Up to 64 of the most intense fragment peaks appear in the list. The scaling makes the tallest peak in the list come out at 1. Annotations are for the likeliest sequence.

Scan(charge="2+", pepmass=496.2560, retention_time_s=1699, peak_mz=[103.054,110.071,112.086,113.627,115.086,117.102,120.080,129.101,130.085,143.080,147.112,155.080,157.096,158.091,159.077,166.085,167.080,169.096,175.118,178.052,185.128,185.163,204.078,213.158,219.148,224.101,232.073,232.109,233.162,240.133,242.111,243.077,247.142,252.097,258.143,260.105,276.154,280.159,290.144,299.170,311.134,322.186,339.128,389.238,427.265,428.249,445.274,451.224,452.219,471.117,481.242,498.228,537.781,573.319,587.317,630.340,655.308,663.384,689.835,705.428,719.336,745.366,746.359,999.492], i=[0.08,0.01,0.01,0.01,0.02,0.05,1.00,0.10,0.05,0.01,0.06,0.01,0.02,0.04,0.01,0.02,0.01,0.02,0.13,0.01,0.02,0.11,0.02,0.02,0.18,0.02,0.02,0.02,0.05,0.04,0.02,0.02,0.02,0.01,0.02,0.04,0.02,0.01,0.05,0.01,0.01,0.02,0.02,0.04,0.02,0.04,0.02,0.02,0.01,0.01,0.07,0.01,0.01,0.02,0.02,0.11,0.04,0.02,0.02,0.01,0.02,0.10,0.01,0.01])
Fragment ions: 147.112: y_1, 276.154: y_2, 389.238: y_3, 573.319: y_5, 630.340: y_6, 745.366: y_7, 247.142: b_2, 129.101: y_1-H2O, 130.085: y_1-NH3, 258.143: y_2-H2O, 498.228: b_5-H2O, 219.148: a_2, 155.080: internal GP, 224.101: internal GPS-H2O, 242.111: internal GPS, 120.080: immonium F
Peptide: FVDGPSLEK (firm, 99%)
Intensity explained: 58% | Taxon: Streptomyces coelicolor | Order taken from the database: F1-V2, P5-S6

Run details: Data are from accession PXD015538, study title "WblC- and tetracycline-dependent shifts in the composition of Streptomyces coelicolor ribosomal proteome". The sample under study is from Streptomyces coelicolor A3(2). Peptides were generated by digestion with trypsin. Run on Q Exactive, fragmented with HCD.